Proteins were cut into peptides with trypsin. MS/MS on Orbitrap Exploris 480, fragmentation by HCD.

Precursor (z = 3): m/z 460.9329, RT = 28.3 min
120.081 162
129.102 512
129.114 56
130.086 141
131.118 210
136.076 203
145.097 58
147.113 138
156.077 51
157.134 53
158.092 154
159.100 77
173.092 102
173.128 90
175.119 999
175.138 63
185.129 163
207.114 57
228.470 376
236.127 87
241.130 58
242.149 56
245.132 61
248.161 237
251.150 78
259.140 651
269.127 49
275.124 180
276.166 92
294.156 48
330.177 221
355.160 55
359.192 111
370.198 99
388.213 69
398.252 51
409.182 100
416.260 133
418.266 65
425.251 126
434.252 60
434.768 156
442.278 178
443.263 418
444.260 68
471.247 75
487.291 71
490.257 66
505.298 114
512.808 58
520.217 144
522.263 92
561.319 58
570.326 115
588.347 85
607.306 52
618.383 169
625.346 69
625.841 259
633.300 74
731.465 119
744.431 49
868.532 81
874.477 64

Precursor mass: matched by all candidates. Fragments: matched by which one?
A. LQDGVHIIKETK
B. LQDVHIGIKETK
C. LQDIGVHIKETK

A (LQDGVHIIKETK). The number of matched b and y ions is 10 for A, 7 for B and 7 for C.

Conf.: near certain
Fragment ions: 129.102: y1-H2O | 625.841: y11-NH3++ | 248.161: y2 | 618.383: y5 | 434.768: y7++ | 130.086: y1-NH3 | 147.113: y1 | 731.465: y6 | 570.326: y10++ | 505.298: y4 | 359.192: y3-H2O | 409.182: internal DGVH | 868.532: y7 | 633.300: b6-NH3 | 487.291: y4-H2O | 625.346: y11-H2O++ | 512.808: y9++ | 561.319: y10-H2O++ | 242.149: b2 | 294.156: internal GVH